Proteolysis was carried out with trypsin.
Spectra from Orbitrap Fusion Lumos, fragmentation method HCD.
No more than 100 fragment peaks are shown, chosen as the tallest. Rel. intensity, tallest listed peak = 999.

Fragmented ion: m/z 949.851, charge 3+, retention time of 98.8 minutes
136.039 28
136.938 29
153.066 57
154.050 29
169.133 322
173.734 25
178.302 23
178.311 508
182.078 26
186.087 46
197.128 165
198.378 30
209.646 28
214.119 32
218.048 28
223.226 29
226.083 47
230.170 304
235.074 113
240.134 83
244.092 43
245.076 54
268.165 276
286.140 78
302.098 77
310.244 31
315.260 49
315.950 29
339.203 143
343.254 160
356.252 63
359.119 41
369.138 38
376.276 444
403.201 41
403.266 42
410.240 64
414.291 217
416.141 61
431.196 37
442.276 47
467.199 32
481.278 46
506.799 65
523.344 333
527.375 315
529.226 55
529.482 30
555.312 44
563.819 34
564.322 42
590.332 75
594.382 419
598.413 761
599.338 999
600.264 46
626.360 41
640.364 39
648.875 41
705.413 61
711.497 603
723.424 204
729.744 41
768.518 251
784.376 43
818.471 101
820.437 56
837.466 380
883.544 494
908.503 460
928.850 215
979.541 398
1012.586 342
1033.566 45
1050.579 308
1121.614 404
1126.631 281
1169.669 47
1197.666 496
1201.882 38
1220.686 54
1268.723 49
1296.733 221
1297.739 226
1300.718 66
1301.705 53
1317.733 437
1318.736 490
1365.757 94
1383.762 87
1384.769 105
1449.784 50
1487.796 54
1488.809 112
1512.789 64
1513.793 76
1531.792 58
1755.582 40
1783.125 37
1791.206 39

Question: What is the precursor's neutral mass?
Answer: 2846.531 Da, found by subtracting 1.00728 from the m/z and multiplying the difference by 3.

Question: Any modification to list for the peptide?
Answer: Yes, it carries a TMT 6/10/11-plex tag on the N-terminus, oxidation on M13 and a TMT 6/10/11-plex tag on K24.

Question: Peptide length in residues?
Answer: Residues: 24.

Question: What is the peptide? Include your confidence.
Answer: [+229.1629]-LALALGDENAVSM[+15.9949]PVAAAANEAFK[+229.1629] [99%]

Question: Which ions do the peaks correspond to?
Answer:
- b4, 598.413
- b5, 711.497
- b10, 1197.666
- b7, 883.544
- y11 isotope, 1318.736
- y6, 908.503
- y1, 376.276
- y11, 1317.733
- y3, 594.382
- y9, 1121.614
- y7, 979.541
- y5, 837.466
- b8, 1012.586
- y2, 523.344
- int PV-CO, 169.133
- b3, 527.375
- y8, 1050.579
- tag ion, 230.170
- b9, 1126.631
- int PVA, 268.165
- b6, 768.518
- b11 isotope, 1297.739
- b11, 1296.733
- b2, 414.291
- y4, 723.424
- int PV, 197.128
- b1, 343.254
- int PVAA, 339.203
- int SM[+15.9949], 235.074
- b12 isotope, 1384.769
- b12-H2O, 1365.757
- b12, 1383.762
- int LGD, 286.140
- int GDE, 302.098
- b13-H2O isotope, 1513.793
- y11-NH3, 1300.718
- int PVAAA, 410.240
- b13-H2O, 1512.789
- int GDEN, 416.141
- y4-H2O, 705.413
- y5-NH3, 820.437
- int DE, 245.076
- y10, 1220.686
- y13-CH4SO, 1487.796
- a1, 315.260
- a10, 1169.669
- int EN-H2O, 226.083
- int NA, 186.087
- int PVAAAA, 481.278
- int EN, 244.092
- int DEN, 359.119
- int VSM[+15.9949]P, 431.196
- int AAA, 214.119

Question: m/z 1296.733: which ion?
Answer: m/z 1296.733 is b11: the first 11 residues (LALALGDENAV), charge 1+.